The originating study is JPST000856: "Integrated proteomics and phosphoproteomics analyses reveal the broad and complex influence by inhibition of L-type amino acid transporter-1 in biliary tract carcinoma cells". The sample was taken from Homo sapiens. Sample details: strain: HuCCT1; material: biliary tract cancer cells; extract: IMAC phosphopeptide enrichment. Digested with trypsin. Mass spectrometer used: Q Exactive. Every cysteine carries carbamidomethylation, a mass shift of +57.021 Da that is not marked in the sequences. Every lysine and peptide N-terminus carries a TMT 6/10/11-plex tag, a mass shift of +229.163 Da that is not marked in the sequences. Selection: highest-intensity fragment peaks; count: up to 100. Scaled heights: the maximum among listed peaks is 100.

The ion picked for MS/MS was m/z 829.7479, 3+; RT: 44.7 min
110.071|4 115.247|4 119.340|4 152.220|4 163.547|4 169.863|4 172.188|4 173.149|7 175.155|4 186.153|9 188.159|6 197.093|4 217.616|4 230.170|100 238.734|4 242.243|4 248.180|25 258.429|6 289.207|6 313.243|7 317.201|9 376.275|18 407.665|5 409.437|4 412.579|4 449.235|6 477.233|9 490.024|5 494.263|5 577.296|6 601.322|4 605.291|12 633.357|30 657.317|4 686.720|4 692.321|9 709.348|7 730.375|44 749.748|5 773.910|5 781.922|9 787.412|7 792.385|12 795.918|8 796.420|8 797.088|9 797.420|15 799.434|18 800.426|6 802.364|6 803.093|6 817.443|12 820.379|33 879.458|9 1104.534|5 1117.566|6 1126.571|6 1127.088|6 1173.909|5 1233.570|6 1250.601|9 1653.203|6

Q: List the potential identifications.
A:
#1 SCQSQPSQTKPS[Phospho]PCK (highly likely)

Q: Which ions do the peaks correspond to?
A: intact tag = 230.170 | a1 = 289.207 | b1 = 317.201 | y1 = 376.275 | a2 = 449.235 | b2 = 477.233 | a3 = 577.296 | b3 = 605.291 | y3 = 633.357 | b4 = 692.321 | a5 = 792.385 | b10 2+ = 795.918 | b10 2+ M+1 = 796.420 | precursor-H3PO4 3+ = 797.088 | precursor-H3PO4 3+ M+1 = 797.420 | y5-H3PO4 = 799.434 | b5-H2O = 802.364 | b5 = 820.379 | b9 = 1233.570